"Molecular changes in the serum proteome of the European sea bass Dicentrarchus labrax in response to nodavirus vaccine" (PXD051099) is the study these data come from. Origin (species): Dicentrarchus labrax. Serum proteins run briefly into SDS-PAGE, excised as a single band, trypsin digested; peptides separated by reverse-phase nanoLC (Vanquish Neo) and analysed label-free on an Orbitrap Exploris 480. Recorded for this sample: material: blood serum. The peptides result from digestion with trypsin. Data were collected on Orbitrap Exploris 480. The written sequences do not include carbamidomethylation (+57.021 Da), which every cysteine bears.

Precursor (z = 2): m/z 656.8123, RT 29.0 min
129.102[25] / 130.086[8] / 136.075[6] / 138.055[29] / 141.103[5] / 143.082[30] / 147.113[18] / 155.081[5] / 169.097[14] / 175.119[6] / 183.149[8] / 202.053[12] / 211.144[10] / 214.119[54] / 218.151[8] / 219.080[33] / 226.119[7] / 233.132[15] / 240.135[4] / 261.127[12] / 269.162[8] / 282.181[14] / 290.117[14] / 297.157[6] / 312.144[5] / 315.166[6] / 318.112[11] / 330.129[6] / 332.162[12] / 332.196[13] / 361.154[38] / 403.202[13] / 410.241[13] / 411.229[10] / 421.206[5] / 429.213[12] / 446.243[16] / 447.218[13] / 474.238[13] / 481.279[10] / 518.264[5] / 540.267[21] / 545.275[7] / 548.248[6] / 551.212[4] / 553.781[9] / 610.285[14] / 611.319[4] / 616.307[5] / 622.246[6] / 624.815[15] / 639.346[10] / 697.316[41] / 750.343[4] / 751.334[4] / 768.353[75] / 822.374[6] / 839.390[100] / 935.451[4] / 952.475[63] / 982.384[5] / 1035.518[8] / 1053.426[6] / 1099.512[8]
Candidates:
* AAAM(ox)LAASYDNAK (99%)
Chemical formula: C55H89N15O20S
Mass error: -2.2 ppm
Matched intensity: 76%
Backbone bonds with an ion: 11 of 12
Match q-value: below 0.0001
Source protein: Vitellogenin domain-containing protein (pum2, A0A8C4GTF6)
Protein positions: 2660-2672
Neutral mass: 1311.610 Da
Residues the ladder does not order: none
Annotated peaks:
- 147.113: y1
- 218.151: y2
- 332.196: y3
- 447.218: y4
- 610.285: y5
- 697.316: y6
- 768.353: y7
- 839.390: y8
- 952.475: y9
- 1099.512: y10
- 143.082: b2
- 214.119: b3
- 361.154: b4
- 474.238: b5
- 545.275: b6
- 616.307: b7
- 129.102: y1-H2O
- 130.086: y1-NH3
- 315.166: y3-NH3
- 429.213: y4-H2O
- 750.343: y7-H2O
- 935.451: y9-NH3
- 1035.518: y10-CH4SO
- 297.157: b4-CH4SO
- 410.241: b5-CH4SO
- 481.279: b6-CH4SO
- 639.346: b8-CH4SO
- 446.243: a5
- 624.815: precursor-CH4SO²⁺
- 219.080: internal-AM(ox)
- 233.132: internal-M(ox)L-CO
- 261.127: internal-M(ox)L
- 290.117: internal-AAM(ox)
- 332.162: internal-AM(ox)L
- 403.202: internal-AAM(ox)L
- 136.075: imm. Y